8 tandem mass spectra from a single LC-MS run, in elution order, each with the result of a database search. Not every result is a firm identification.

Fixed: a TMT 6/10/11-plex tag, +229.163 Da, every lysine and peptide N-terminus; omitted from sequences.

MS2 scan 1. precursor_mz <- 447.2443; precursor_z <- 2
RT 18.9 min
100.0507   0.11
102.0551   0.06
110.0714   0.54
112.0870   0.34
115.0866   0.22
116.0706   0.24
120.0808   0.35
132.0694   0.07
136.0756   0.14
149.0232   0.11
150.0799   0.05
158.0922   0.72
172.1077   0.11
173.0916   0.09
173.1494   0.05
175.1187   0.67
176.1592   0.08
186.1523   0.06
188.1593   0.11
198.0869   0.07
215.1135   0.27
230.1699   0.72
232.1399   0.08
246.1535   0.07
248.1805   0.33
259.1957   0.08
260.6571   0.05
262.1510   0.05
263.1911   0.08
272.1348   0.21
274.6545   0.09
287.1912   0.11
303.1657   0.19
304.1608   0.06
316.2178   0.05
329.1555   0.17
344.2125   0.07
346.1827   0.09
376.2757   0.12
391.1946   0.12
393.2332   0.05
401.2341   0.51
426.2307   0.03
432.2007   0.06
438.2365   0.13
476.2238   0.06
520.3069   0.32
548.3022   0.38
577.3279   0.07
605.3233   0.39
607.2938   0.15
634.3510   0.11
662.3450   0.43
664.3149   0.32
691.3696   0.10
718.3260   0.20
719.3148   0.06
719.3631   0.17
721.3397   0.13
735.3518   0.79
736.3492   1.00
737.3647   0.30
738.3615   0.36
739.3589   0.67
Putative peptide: GGGFGGGR
Confidence in the match: 0.99
Protein match: Keratin, type II cytoskeletal 2 epidermal (KRT2, P35908)
Position in protein: 115-122
Termini: one end was not made by the enzyme
Interpreted peaks:
imm(R-17) 112.0870
imm(F) 120.0808
y_1-17 158.0922
y_1 175.1187
y_2-17 215.1135
cleaved tag 230.1699
y_2 232.1399
a_1 259.1957
y_3-17 272.1348
b_1 287.1912
a_2 316.2178
y_4-17 329.1555
b_2 344.2125
y_4 346.1827
b_3 401.2341
p-18^2 438.2365
y_5-17 476.2238
a_4 520.3069
b_4 548.3022
a_5 577.3279
b_5 605.3233
y_7 607.2938
a_6 634.3510
b_6 662.3450
a_7 691.3696
b_7 719.3631

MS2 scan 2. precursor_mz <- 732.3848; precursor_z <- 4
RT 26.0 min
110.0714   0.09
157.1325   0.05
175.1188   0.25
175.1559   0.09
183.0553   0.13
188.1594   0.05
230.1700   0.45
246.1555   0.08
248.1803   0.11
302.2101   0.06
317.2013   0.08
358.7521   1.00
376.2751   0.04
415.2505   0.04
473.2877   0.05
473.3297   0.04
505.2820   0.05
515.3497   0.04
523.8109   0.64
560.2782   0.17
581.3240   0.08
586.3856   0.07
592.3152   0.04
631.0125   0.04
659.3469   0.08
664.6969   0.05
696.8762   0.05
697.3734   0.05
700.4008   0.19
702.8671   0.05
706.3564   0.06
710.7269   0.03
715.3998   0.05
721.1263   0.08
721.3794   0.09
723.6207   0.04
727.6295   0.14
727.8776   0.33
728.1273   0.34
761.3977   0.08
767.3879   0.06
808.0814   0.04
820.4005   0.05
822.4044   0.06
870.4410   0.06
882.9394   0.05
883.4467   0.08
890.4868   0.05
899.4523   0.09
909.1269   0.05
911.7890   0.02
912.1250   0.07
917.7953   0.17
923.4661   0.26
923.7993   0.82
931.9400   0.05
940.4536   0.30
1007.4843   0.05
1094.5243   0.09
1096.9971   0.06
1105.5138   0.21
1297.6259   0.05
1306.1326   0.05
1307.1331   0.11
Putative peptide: SSTSNNNTKENEDTNDIAKR isolated at M+1
Confidence in the match: 0.99
Protein match: VPS13 domain-containing protein, putative (PF3D7_1346400, C0H5H6)
Position in protein: 2083-2102
Interpreted peaks:
y_1 175.1188
cleaved tag 230.1700
y_3^2 302.2101
b_1 317.2013
y_4^2 358.7521
y_6^2 473.2877
b_3 505.2820
y_2-17 515.3497
y_7^2 523.8109
y_8^2 581.3240
y_3-17 586.3856
b_4 592.3152
y_12^3 631.0125
y_13^3 664.6969
b_9^2 696.8762
b_9^2 isotope 697.3734
y_10^2 702.8671
b_5 706.3564
p-18^4 727.6295
p-17^4 727.8776
p-17^4 isotope 728.1273
b_10^2 761.3977
y_11^2 767.3879
b_6 820.4005
y_19^3 870.4410
b_12^2 882.9394
b_12^2 isotope 883.4467
b_19^3 917.7953
b_13-17^2 931.9400
b_13^2 940.4536
b_16-17^2 1096.9971
b_16^2 1105.5138

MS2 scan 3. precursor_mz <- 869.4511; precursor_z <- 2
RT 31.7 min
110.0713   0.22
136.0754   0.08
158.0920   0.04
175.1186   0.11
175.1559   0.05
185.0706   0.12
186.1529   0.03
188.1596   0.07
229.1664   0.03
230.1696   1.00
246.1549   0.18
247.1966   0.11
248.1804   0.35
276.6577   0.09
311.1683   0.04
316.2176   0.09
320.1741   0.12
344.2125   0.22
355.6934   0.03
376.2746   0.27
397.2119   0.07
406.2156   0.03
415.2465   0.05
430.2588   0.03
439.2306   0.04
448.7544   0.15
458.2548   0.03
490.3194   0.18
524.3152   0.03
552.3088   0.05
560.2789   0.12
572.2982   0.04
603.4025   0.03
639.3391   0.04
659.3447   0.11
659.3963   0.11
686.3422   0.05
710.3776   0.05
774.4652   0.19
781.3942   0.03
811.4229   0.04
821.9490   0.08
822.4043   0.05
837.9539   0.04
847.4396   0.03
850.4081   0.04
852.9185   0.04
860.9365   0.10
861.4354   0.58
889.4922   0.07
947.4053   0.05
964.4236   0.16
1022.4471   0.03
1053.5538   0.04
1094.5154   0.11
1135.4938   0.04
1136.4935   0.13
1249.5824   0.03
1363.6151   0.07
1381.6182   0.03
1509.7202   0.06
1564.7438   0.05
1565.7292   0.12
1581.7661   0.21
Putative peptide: NNNNYN[Deamidated]GNINK
Confidence in the match: 0.99
Protein match: non-specific serine/threonine protein kinase (PF3D7_0805700, C0H4R8)
Position in protein: 692-702
Interpreted peaks:
imm(Y) 136.0754
cleaved tag 230.1696
a_1 316.2176
b_1 344.2125
y_1 376.2746
a_2 430.2588
b_2 458.2548
y_2 490.3194
b_3 572.2982
y_3 603.4025
b_4 686.3422
y_5 774.4652
p-17^2 860.9365
y_6 889.4922
b_6-17 947.4053
b_6 964.4236
b_8 1135.4938

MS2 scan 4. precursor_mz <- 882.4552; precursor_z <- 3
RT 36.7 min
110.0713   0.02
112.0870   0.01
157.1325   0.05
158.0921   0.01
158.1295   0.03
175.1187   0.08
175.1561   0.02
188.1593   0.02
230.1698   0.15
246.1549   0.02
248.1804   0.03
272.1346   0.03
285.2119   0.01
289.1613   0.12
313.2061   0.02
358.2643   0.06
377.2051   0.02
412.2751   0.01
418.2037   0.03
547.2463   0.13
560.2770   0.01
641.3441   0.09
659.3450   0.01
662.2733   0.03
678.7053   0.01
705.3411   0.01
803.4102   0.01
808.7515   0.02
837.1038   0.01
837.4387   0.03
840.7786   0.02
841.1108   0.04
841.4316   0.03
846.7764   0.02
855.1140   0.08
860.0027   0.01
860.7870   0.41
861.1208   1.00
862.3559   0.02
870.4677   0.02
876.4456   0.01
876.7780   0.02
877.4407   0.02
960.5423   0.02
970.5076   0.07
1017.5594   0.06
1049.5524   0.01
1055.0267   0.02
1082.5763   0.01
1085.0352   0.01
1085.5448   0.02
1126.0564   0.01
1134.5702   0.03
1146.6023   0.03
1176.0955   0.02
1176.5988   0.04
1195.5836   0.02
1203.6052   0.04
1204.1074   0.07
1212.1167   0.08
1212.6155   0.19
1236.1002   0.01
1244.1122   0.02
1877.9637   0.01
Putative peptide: M[Oxidation]VNDAEKYKAEDEENR isolated at M+1
Confidence in the match: 0.99
Interpreted peaks:
imm(R-17) 112.0870
y_1-17 158.0921
y_1 175.1187
cleaved tag 230.1698
y_2-17 272.1346
y_2 289.1613
b_1 377.2051
b_2-64 412.2751
y_3 418.2037
y_4 547.2463
b_4-64 641.3441
y_5 662.2733
b_4 705.3411
p-64^3 860.7870
p-64^3 isotope 861.1208
y_7 862.3559
y_10^2 870.4677
p-17^3 876.4456
p-17^3 isotope 876.7780
y_12^2 970.5076
b_12^2 1049.5524
y_14^2 1085.0352
y_14^2 isotope 1085.5448
y_15-17^2 1126.0564
y_15^2 1134.5702

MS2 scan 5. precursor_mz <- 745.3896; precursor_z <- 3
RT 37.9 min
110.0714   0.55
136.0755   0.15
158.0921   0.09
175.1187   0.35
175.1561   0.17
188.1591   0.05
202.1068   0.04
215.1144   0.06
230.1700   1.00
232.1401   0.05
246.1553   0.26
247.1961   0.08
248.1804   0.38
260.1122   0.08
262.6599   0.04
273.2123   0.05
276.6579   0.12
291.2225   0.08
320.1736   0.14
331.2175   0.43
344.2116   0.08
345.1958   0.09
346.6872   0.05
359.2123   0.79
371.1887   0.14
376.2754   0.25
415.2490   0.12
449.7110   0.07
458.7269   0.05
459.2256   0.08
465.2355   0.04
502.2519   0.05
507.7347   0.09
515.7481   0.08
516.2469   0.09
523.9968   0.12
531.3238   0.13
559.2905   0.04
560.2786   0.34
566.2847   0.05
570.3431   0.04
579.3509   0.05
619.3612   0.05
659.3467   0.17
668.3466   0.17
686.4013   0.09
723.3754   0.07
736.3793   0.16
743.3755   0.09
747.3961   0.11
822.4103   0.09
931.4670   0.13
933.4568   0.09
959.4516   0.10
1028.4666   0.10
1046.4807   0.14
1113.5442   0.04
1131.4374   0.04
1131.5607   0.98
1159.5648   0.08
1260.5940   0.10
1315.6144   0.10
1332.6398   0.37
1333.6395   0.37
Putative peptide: THGYNNNVEQNLNEK isolated at M+2
Confidence in the match: 0.35
Alternatives: something else (prob. 0.65)
Interpreted peaks:
imm(H) 110.0714
imm(Y) 136.0755
cleaved tag 230.1700
b_1 331.2175
y_1 376.2754
b_6^2 458.7269
b_6^2 isotope 459.2256
b_7^2 515.7481
b_7^2 isotope 516.2469
y_3 619.3612

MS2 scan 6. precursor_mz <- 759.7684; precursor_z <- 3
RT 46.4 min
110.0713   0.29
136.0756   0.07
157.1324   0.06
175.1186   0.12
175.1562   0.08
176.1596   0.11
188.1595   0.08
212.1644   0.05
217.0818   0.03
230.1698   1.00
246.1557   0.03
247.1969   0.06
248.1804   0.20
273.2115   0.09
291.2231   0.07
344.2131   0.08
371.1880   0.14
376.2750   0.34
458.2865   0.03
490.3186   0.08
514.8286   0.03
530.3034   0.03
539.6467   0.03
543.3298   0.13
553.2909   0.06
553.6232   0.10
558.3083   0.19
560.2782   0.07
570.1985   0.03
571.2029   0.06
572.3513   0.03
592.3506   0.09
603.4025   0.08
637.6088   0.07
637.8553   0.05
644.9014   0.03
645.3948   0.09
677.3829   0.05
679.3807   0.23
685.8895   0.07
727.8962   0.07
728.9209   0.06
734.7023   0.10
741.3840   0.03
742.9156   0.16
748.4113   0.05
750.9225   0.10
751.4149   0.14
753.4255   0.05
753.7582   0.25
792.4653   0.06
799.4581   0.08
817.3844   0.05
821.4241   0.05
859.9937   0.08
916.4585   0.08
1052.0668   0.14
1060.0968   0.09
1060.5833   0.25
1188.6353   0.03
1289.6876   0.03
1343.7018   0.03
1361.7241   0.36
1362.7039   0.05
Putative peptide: NVDKLNNNNISSEK isolated at M+1
Confidence in the match: 0.99
Protein match: Helicase ATP-binding domain-containing protein (PF3D7_1302500, Q8IET9)
Position in protein: 1988-2001
Interpreted peaks:
cleaved tag 230.1698
b_1 344.2131
y_1 376.2750
b_4^2 458.2865
b_5^2 514.8286
b_3 558.3083
y_3 592.3506
b_8-17^2 677.3829
y_4 679.3807
b_8^2 685.8895
b_9^2 742.9156
p-18^3 753.4255
p-17^3 753.7582
y_5 792.4653
b_10^2 799.4581
y_11^2 859.9937
y_10-18 1343.7018
y_10 1361.7241

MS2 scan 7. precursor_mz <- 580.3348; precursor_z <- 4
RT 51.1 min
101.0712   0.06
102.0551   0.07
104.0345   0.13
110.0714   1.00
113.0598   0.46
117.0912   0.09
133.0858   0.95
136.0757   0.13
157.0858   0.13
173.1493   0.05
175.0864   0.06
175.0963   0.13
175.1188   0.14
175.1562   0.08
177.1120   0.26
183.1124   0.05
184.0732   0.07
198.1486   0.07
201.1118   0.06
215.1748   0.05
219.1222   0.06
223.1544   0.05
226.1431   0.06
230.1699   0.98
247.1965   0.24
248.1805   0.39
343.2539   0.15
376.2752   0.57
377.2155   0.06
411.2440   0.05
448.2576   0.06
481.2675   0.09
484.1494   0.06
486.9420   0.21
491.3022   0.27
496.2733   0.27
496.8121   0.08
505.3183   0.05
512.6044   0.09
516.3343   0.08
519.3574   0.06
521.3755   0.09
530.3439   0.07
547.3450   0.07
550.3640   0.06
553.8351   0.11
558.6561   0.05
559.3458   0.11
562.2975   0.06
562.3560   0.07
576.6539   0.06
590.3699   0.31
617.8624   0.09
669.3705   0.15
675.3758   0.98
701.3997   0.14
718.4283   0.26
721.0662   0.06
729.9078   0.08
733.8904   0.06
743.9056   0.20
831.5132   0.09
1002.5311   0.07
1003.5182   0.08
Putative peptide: IYEKNQDHLQVDK isolated at M+1
Confidence in the match: 0.99
Protein match: Uncharacterized protein (PF3D7_0704300, A0A143ZVW7)
Position in protein: 973-985
Interpreted peaks:
imm(Q) 101.0712
imm(E) 102.0551
imm(H) 110.0714
imm(Y) 136.0757
cleaved tag 230.1699
b_1 343.2539
y_1 376.2752
y_2 491.3022
b_8^3 496.2733
b_4^2 496.8121
b_5^2 553.8351
b_10^3 576.6539
y_3 590.3699
b_6^2 617.8624
b_7^2 675.3758
y_4-17 701.3997
y_4 718.4283
b_8^2 743.9056
y_5 831.5132

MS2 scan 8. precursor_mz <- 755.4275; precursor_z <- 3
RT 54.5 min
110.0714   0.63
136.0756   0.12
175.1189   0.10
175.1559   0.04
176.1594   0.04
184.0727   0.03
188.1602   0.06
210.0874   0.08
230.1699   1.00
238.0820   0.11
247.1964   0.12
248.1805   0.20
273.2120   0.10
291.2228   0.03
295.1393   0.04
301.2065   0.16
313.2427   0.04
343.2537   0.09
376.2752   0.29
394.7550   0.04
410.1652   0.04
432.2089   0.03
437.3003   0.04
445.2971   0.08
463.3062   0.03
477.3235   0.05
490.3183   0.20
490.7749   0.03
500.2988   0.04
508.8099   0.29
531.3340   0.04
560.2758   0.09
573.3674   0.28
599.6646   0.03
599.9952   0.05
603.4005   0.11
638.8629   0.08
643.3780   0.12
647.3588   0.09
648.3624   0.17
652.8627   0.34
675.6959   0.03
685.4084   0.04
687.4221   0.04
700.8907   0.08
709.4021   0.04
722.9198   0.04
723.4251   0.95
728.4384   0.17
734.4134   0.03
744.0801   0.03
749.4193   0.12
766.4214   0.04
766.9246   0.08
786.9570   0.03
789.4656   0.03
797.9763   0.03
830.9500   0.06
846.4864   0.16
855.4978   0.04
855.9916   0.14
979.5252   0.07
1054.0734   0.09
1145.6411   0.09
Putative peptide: KSNLDSSNLNEINK isolated at M+1
Confidence in the match: 0.90
Protein match: Tudor staphylococcal nuclease (PF3D7_1136300, Q8II01)
Position in protein: 911-924
Interpreted peaks:
cleaved tag 230.1699
y_1 376.2752
b_3^2 394.7550
y_2 490.3183
b_5-17^2 500.2988
b_5^2 508.8099
y_3 603.4005
b_8^2 652.8627
b_9-17^2 700.8907
b_9^2 709.4021
p-17^3 749.4193
b_10^2 766.4214
b_10^2 isotope 766.9246
b_11^2 830.9500
y_5 846.4864

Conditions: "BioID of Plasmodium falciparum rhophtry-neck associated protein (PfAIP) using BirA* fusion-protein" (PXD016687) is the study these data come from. The specimen is from Plasmodium falciparum. Recorded for this sample: material: schizont-infected erythrocytes; genotype: PfAIP-2xFKBP-GFP with mCherry-FRB-BirA* ligase; extract: streptavidin enrichment of biotinylated proteins; method: TMT labelling, nanoLC-MS/MS Q Exactive Plus, positive DDA; mixed samples: rapalog-treated and untreated. Proteolysis: trypsin.